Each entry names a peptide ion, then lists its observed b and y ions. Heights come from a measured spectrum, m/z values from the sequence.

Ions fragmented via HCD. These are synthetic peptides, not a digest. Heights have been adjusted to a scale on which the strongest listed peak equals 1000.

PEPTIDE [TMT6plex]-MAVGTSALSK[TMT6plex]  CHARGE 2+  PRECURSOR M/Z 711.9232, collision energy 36
(361.21,660) <b1> / (376.28,400) <y1> /
(432.25,1000) <b2> / (463.31,540) <y2> /
(531.32,630) <b3> / (576.39,300) <y3> /
(588.34,260) <b4> / (647.43,230) <y4> /
(689.39,220) <b5> / (734.46,320) <y5> /
(776.42,220) <b6> / (835.51,200) <y6> /
(847.45,310) <b7> / (892.53,790) <y7> /
(960.54,260) <b8> / (991.60,370) <y8> /
(1047.57,120) <b9> / (1062.64,410) <y9>

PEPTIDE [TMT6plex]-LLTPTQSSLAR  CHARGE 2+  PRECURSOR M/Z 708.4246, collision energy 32
(175.12,510) <y1> / (246.16,40) <y2> /
(343.25,1000) <b1> / (359.24,40) <y3> /
(430.24,20) <y8++> / (446.27,40) <y4> /
(456.34,660) <b2> / (533.30,50) <y5> /
(557.39,790) <b3> / (661.36,40) <y6> /
(755.49,130) <b5> / (762.41,30) <y7> /
(859.46,980) <y8> / (883.55,100) <b6> /
(960.51,550) <y9> / (970.58,90) <b7> /
(1057.61,170) <b8> / (1073.59,850) <y10> /
(1170.69,120) <b9> / (1241.73,170) <b10>

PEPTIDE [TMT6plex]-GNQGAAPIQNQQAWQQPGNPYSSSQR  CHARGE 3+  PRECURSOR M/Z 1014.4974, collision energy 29
(175.12,83) <y1> / (303.18,33) <y2> /
(390.21,67) <y3> / (401.23,33) <b2> /
(477.24,83) <y4> / (529.29,50) <b3> /
(546.76,50) <y10++> / (564.27,167) <y5> /
(586.31,50) <b4> / (657.35,250) <b5> /
(728.39,900) <b6> / (824.39,483) <y7> /
(938.53,267) <b8> / (995.45,67) <y9> /
(1066.58,200) <b9> / (1092.51,1000) <y10> /
(1180.63,100) <b10> / (1220.57,217) <y11> /
(1308.69,83) <b11> / (1348.62,150) <y12> /
(1436.74,67) <b12> / (1507.78,100) <b13> /
(1534.70,83) <y13> / (1605.74,67) <y14> /
(1693.86,50) <b14> / (1821.92,33) <b15>

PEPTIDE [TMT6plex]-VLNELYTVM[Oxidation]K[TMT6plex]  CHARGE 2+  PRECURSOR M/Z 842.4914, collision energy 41
(329.24,1000) <b1> / (376.28,410) <y1> /
(442.32,440) <b2> / (523.31,40) <y2> /
(556.37,460) <b3> / (622.38,20) <y3> /
(685.41,980) <b4> / (723.43,20) <y4> /
(798.49,590) <b5> / (886.49,10) <y5> /
(961.56,300) <b6> / (1062.60,180) <b7> /
(1161.67,50) <b8>

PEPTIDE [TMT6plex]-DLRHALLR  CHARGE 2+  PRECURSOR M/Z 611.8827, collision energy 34
(175.12,690) <y1> / (288.20,50) <y2> /
(305.20,50) <y5++> / (345.20,270) <b1> /
(376.22,40) <b4++> / (383.25,40) <y6++> /
(411.74,60) <b5++> / (439.79,1000) <y7++> /
(458.28,50) <b2> / (468.28,90) <b6++> /
(472.32,110) <y4> / (524.83,30) <b7++> /
(609.38,280) <y5> / (614.38,60) <b3> /
(878.57,70) <y7>